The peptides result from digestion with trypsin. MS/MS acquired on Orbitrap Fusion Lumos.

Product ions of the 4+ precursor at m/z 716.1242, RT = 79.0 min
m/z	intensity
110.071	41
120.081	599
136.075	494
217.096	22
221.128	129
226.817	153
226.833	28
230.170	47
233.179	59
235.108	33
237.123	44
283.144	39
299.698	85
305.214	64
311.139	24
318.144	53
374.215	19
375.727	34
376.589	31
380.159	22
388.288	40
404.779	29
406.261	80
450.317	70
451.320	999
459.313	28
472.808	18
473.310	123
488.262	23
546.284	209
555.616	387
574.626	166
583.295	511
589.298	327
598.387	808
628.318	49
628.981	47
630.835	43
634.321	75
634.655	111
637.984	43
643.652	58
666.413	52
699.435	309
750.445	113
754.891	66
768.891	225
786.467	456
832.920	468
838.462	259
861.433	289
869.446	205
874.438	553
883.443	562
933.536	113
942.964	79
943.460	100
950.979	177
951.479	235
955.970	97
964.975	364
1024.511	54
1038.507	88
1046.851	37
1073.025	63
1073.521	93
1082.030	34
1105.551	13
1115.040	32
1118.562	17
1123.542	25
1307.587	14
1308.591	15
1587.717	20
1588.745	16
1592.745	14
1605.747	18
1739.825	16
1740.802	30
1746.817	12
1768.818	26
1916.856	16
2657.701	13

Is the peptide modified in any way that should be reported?
Yes, the peptide has a TMTpro tag on the N-terminus and a TMTpro tag on K18.

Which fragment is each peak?
451.320 is y1, 598.387 is y2, 299.698 is y2^2+, 699.435 is y3, 786.467 is y4, 933.536 is y5, 406.261 is b1, 666.413 is b3, 838.462 is b5, 488.262 is b6^2+, 630.835 is b8^2+, 768.891 is b10^2+, 832.920 is b11^2+, 555.616 is b11^3+, 883.443 is b12^2+, 589.298 is b12^3+, 964.975 is b13^2+, 643.652 is b13^3+, 1038.507 is b14^2+, 1082.030 is b15^2+, 874.438 is b12-H2O^2+, 955.970 is b13-H2O^2+, 1073.025 is b15-H2O^2+, 1073.521 is b15-NH3^2+, 1123.542 is b16-H2O^2+, 217.096 is internal FS-H2O, 235.108 is internal FS, 283.144 is internal YF-CO, 311.139 is internal YF, 110.071 is Imm-H, 120.081 is Imm-F, 136.075 is Imm-Y, 305.214 is whole tag

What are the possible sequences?
(tmtpro)-TLFGDHERFEQTYFSTFK(tmtpro), probability 99%

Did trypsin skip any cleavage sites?
missed=1; after R8.